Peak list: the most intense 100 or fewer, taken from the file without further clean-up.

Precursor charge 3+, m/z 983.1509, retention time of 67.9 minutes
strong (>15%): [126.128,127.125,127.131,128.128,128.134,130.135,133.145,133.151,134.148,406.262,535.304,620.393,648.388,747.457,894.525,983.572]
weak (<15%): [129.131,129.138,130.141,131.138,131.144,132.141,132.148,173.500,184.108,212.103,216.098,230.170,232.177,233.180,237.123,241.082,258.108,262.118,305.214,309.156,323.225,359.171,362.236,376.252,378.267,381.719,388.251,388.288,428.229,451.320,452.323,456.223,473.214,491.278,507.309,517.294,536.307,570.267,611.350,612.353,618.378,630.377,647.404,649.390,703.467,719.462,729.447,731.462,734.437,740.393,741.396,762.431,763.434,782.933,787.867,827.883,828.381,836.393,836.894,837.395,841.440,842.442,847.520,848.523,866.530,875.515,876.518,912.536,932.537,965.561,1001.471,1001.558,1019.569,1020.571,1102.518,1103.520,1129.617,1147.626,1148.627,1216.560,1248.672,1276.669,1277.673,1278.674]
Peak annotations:
- y1, 451.32
- y2, 611.35
- y3, 740.39
- y4, 841.44
- y5, 1001.47
- y6, 1102.52
- y7, 1216.56
- y10^2, 787.87
- y11^2, 836.39
- b1, 406.26
- b2, 535.30
- b3, 648.39
- b4, 762.43
- b5, 875.52
- b6, 932.54
- b7, 1019.57
- b8, 1147.63
- b9, 1276.67
- y11-NH3^2, 827.88
- b2-H2O, 517.29
- b3-H2O, 630.38
- b7-H2O, 1001.56
- b8-H2O, 1129.62
- a1, 378.27
- a2, 507.31
- a3, 620.39
- a4, 734.44
- a5, 847.52
- a9, 1248.67
- internal PN-CO, 184.11
- internal PN, 212.10
- internal SQ, 216.10
- internal QE, 258.11
- internal NF, 262.12
- internal PPN, 309.16
- internal PNF, 359.17
- internal PPNF, 456.22
- internal PNFN, 473.21
- internal PPNFN, 570.27
- tag ion, 305.21
- reporter ion, 126.13
- reporter ion, 127.13
- reporter ion, 127.13
- reporter ion, 128.13
- reporter ion, 128.13
- reporter ion, 129.13
- reporter ion, 129.14
- reporter ion, 130.14
- reporter ion, 130.14
- reporter ion, 131.14
- reporter ion, 131.14
- reporter ion, 132.14
- reporter ion, 132.15
- reporter ion, 133.15
- reporter ion, 133.15
- reporter ion, 134.15
- y1 iso1, 452.32
- b2 iso1, 536.31
- y2 iso1, 612.35
- b3 iso1, 649.39
- y3 iso1, 741.40
- b4 iso1, 763.43
- y11-NH3^2 iso1, 828.38
- y11^2 iso1, 836.89
- y11^2 iso2, 837.40
- y4 iso1, 842.44
- a5 iso1, 848.52
- b5 iso1, 876.52
- b7 iso1, 1020.57
- y6 iso1, 1103.52
- b8 iso1, 1148.63
- b9 iso1, 1277.67
- b9 iso2, 1278.67
Putative peptide: [+304.2071]-TELNLGSQEPPNFNTC[+57.0215]TEC[+57.0215]K[+304.2071]
Confidence in the match: secure, 99%
Modified residues: a TMTpro tag on the N-terminus, carbamidomethylation on C16, carbamidomethylation on C19 and a TMTpro tag on K20 | Chemical formula: C112[13C]14H201N29[15N]4O43S2 | Theoretical neutral mass: 2946.4349 Da | Mass error: -1.4 ppm | Share of listed intensity explained: 70% | Bonds covered: 17 of 19 | Protein match: Protein piccolo (Pclo, Q9JKS6) | Protein positions: 1015-1034 | Organism: Rattus norvegicus | Neutral mass: 2946.431 Da

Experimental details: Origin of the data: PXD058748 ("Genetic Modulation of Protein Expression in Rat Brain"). Species: Rattus norvegicus. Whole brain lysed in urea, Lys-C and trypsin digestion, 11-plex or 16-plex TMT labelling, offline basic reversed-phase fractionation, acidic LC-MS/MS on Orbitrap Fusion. Conditions of this sample: material: whole brain. The protease here was trypsin. Instrument: Orbitrap Fusion (fragmentation by HCD).